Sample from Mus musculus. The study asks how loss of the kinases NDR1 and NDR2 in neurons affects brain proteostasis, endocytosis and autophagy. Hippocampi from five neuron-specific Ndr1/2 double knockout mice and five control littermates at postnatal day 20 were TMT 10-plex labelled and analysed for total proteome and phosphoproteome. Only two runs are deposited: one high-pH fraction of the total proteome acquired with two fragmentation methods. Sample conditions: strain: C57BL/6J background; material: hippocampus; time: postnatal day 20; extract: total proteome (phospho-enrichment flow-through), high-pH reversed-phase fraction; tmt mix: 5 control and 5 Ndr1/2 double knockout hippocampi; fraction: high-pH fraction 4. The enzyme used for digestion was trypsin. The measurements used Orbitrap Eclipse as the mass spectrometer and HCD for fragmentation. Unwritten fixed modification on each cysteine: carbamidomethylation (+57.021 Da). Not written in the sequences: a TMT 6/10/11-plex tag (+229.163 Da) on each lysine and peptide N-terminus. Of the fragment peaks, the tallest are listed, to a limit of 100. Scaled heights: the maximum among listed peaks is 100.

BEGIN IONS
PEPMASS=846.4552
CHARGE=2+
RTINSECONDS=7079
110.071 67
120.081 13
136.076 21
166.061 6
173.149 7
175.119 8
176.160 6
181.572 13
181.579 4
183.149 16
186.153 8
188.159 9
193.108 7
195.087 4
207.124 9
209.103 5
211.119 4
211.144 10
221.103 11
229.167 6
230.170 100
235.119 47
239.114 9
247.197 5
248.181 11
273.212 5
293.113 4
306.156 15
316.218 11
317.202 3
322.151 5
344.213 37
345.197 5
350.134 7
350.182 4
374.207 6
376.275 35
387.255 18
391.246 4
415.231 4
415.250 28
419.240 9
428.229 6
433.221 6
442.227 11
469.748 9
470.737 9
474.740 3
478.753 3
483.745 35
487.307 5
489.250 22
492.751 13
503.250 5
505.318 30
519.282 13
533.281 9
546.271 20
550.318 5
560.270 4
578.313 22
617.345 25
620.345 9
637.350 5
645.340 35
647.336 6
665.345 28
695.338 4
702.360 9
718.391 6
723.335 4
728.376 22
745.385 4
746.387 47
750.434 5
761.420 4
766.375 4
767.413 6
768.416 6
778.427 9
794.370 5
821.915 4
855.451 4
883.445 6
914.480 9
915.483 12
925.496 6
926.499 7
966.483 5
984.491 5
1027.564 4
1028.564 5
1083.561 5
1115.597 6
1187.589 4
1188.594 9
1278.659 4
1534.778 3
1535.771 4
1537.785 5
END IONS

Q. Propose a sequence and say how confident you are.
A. NAYSIFFDEK, probability 99%

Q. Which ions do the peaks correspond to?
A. 120.081 (immonium F), 136.076 (immonium Y), 230.170 (cleaved tag), 316.218 (a1), 344.213 (b1), 376.275 (y1), 387.255 (a2), 415.250 (b2), 487.307 (y2-H2O), 505.318 (y2), 550.318 (a3), 578.313 (b3), 620.345 (y3), 637.350 (a4), 647.336 (b4-H2O), 665.345 (b4), 750.434 (a5), 767.413 (y4), 778.427 (b5), 914.480 (y5), 925.496 (b6), 926.499 (b6 isotope), 1027.564 (y6), 1187.589 (b8)

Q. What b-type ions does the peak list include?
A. b1, b2, b3, b4, b5, b6 and b8.

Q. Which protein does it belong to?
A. Synaptotagmin-12 (Syt12, Q920N7), residues 211 to 220.